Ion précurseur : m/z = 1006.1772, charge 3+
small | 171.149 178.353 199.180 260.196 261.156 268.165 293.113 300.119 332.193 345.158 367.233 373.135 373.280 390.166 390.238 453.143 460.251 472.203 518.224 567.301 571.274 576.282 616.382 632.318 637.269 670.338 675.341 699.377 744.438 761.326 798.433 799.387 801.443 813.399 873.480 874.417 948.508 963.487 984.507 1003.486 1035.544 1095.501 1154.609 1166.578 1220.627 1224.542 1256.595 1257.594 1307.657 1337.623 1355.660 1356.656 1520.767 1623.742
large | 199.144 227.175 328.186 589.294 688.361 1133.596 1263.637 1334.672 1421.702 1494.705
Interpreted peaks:
a2: 171.15
b2: 199.14
y2: 260.20
internal-PGL: 268.17
b3: 328.19
internal-PGLV: 367.23
internal-NEE: 373.14
y3: 373.28
internal-PYE: 390.17
internal-EVNE: 472.20
internal-PYEQ: 518.22
y9²⁺: 567.30
y5: 616.38
b6: 670.34
y6: 744.44
internal-PYEQGW: 761.33
b7: 799.39
y7: 873.48
y9: 1133.60
y10: 1220.63
y11: 1307.66
y12: 1421.70
y13: 1520.77
Likeliest peptide: VVEVNEELTESPGLVNSSPYEQGWIIK (confidence 99%)
Modifications: none | Mass error: +0.7 ppm | Share of listed intensity explained: 32% | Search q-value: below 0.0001 | Neutral mass: 3015.510 Da | Order taken from the database: V4-E6, L8-L14, P19-Y20, G23-W24, I26-K27
Probable second peptide in the scan: LLYEC[Carbamidomethyl]APMSFIVEQAGGK (2+), giving b2 227.18, y3 261.16, y4 332.19, b3 390.24, y5 460.25, y6 589.29, y7 688.36, y8 801.44, y9 948.51, y10 1035.54, y11 1166.58, y12 1263.64, y13 1334.67, y14 1494.71, y15 1623.74

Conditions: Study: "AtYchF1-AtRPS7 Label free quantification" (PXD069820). Taxon: Arabidopsis thaliana. Sample conditions: material: whole seedlings; time: 11 days old. enzyme=trypsin. For these measurements the instrument was Orbitrap Fusion Lumos and fragmentation was done by HCD.